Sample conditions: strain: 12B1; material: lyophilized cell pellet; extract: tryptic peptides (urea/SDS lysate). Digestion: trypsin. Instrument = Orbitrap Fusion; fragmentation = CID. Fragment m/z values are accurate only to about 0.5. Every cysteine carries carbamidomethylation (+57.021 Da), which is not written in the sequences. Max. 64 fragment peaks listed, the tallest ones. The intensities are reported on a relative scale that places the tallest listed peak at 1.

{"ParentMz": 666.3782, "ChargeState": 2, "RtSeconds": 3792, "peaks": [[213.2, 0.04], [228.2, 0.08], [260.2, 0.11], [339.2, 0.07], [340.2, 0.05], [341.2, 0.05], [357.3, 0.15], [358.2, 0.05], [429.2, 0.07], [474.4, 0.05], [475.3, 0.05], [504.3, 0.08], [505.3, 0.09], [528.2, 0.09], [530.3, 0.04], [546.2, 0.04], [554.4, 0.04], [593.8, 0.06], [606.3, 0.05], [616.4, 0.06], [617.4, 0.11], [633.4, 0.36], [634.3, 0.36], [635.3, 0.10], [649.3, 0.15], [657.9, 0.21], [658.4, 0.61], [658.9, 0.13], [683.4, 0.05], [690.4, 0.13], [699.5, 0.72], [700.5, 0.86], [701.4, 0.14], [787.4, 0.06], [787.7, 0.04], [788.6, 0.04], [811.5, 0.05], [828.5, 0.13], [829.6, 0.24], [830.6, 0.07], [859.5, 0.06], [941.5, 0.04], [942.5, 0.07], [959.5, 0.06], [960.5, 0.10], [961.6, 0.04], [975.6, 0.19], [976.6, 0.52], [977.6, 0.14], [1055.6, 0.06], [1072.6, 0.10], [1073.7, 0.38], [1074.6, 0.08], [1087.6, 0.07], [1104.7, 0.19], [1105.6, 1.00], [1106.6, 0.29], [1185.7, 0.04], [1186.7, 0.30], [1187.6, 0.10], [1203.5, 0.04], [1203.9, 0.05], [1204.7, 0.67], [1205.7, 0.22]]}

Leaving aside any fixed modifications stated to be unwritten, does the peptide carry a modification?
No, none.

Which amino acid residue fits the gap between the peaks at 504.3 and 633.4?
That is a gap of 129.1, so it matches glutamate (E) (residue mass 129.0).

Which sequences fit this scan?
1) KVEFEPGATIIK [99%]

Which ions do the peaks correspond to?
260.2 y2
474.4 y4
699.5 y7
828.5 y8
975.6 y9
1104.7 y10
228.2 b2
357.3 b3
504.3 b4
633.4 b5
787.4 b7
959.5 b9
1072.6 b10
811.5 y8-NH3
1087.6 y10-NH3
1186.7 y11-NH3
339.2 b3-H2O
616.4 b5-NH3
941.5 b9-H2O
942.5 b9-NH3
1055.6 b10-NH3
658.4 precursor-NH3^2
358.2 b3 M+1
1187.6 y11-NH3 M+1

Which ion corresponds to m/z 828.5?
m/z 828.5 represents y8, namely the last 8 residues (EPGATIIK), charge 1+.

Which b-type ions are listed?
b2, b3, b4, b5, b7, b9 and b10.